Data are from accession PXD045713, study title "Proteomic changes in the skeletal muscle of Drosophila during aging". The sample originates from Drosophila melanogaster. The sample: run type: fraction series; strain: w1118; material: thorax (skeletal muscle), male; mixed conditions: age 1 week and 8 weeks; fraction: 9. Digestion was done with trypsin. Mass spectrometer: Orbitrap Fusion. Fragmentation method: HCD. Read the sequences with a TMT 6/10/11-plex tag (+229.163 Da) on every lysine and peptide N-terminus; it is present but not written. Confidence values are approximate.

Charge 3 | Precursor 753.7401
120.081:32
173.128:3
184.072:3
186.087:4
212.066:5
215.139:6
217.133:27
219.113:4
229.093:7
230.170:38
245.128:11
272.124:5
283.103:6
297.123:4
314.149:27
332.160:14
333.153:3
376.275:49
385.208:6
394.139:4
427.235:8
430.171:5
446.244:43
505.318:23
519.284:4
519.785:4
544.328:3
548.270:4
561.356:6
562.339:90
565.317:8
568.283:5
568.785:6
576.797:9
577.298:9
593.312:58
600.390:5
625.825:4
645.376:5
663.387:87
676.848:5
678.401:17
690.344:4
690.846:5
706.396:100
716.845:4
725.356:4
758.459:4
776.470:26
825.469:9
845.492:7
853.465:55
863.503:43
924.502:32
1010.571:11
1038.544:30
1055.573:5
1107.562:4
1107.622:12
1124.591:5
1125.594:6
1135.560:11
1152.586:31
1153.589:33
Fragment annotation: 120.08 imm(F) | 186.09 int. AN | 215.14 int. LT | 217.13 int. PF-CO | 219.11 int. FA | 229.09 int. NN | 230.17 tag ion | 245.13 int. PF | 314.15 int. PFS-H2O | 332.16 int. PFS | 333.15 int. FAN | 376.28 y(1) | 446.24 b(2) | 505.32 y(2) | 544.33 y(3)-H2O | 562.34 y(3) | 565.32 a(3) | 593.31 b(3) | 645.38 y(4)-H2O | 663.39 y(4) | 678.40 a(4) | 706.40 b(4) | 758.46 y(5)-H2O | 776.47 y(5) | 825.47 a(5) | 845.49 y(6)-H2O | 853.47 b(5) | 863.50 y(6) | 924.50 b(6) | 1010.57 y(7) | 1038.54 b(7) | 1107.62 y(8) | 1124.59 a(8) | 1125.59 a(8) M+1 | 1135.56 b(8)-NH3 | 1152.59 b(8) | 1153.59 b(8) M+1
Plausible peptides: {"TDFIFANNPFSLTGEK": "99%"}
PTMs: only the fixed ones
Calculated mass: 2258.1989 Da
Explained intensity: 88%
Bonds covered: 14 of 15
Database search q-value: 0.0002
Protein: Probable cytochrome P450 28a5 (Cyp28a5, Q9V419)
Position in protein: 114-129
Taxon: Drosophila melanogaster
Residues whose order the peaks leave open: T1-D2